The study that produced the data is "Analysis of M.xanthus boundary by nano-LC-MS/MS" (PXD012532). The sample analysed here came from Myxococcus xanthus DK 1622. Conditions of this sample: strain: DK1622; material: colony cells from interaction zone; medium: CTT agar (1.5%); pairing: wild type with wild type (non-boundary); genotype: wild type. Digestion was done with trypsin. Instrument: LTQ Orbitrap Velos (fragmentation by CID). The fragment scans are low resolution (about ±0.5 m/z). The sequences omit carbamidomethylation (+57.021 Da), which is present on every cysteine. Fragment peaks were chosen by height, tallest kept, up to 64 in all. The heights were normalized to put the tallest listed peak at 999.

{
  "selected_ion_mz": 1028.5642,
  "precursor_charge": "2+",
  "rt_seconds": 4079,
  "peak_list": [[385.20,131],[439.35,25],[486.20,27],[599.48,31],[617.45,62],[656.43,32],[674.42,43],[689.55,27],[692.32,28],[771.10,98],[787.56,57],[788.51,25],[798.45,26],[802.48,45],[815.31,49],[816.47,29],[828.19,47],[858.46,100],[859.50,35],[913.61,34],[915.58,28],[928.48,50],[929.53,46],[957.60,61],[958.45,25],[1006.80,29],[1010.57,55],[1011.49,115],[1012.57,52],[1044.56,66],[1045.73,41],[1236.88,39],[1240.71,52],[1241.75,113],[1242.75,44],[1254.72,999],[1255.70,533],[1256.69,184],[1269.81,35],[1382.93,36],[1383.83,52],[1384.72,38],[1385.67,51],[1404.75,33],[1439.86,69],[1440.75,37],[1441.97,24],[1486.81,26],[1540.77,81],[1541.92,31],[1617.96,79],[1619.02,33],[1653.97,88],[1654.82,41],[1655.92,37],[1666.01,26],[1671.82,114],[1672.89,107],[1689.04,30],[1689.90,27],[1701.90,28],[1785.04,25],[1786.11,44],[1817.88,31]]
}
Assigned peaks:
- 385.20: y3
- 656.43: b7-18
- 674.42: b7
- 771.10: y15^2
- 787.56: y7
- 788.51: y7 13C
- 802.48: b8
- 858.46: y8
- 859.50: y8 13C
- 928.48: y18^2
- 957.60: y9
- 958.45: y9 13C
- 1012.57: b10
- 1044.56: y10
- 1045.73: y10 13C
- 1241.75: a13
- 1254.72: y12
- 1255.70: y12 13C
- 1269.81: b13
- 1382.93: y13
- 1439.86: y14
- 1540.77: y15
- 1541.92: y15 13C
- 1653.97: b17-18
- 1671.82: b17
- 1672.89: b17 13C
- 1785.04: b18
Best hit: AESIDTGKPLSVASTVDIPR - probable
Formula: C88H150N24O32 | Explained intensity: 66% | Bonds covered: 11 of 19 | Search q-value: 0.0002 | Source protein: 2-aminomuconic semialdehyde dehydrogenase (MXAN_0921, Q1DDU1)